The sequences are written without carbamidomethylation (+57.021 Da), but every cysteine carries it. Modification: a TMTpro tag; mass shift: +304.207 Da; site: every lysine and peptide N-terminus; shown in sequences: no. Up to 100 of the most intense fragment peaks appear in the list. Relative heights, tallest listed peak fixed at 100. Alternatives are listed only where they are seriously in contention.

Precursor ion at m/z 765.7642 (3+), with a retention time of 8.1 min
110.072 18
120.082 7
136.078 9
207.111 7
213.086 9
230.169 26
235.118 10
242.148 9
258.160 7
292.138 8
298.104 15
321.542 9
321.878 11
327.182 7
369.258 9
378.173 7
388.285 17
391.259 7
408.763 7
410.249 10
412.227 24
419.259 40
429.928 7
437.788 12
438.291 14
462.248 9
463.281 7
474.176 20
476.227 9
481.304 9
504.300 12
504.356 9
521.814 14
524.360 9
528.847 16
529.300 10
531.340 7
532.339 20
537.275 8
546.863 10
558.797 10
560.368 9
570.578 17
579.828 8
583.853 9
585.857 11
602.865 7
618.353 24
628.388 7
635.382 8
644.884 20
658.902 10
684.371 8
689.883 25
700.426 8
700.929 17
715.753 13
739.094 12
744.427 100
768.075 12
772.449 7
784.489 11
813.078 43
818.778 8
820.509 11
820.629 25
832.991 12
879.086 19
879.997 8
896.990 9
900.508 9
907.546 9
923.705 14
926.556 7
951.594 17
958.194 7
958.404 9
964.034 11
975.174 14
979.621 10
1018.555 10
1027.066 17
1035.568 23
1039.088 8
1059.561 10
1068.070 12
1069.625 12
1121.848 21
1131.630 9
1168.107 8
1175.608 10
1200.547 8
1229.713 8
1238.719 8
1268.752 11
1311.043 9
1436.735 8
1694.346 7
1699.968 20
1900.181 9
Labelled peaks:
476.227 y4
504.300 y6(2+) +VK
618.353 y8(2+) +DI
419.259 b1 +N
532.339 b2 +I
1175.608 b8
412.227 y4-64
391.259 a1
504.356 a2
744.427 p-64(3+)
Putative peptide: NIPMSVNDIVKPGM[Oxidation]R
How sure: very likely
PTMs: oxidation on M14; Molecular formula: C87[13C]14H173N23[15N]4O28S2; Monoisotopic mass: 2294.2736 Da; Error: -1.2 ppm; Cleavages seen: 6 of 14; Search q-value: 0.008; Protein: DnaJ homolog subfamily B member 4 (DNAJB4, Q9UDY4); Order taken from the database: P3-N7, V10-K11, P12-R15

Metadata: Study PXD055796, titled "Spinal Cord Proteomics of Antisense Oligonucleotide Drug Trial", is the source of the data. The sample originates from Homo sapiens. The sample: run type: fraction series; material: spinal cord tissue; extract: high-pH reversed-phase peptide fraction; fraction: 25. Proteolysis was carried out with trypsin. Mass spectrometer Orbitrap Astral, fragmentation HCD.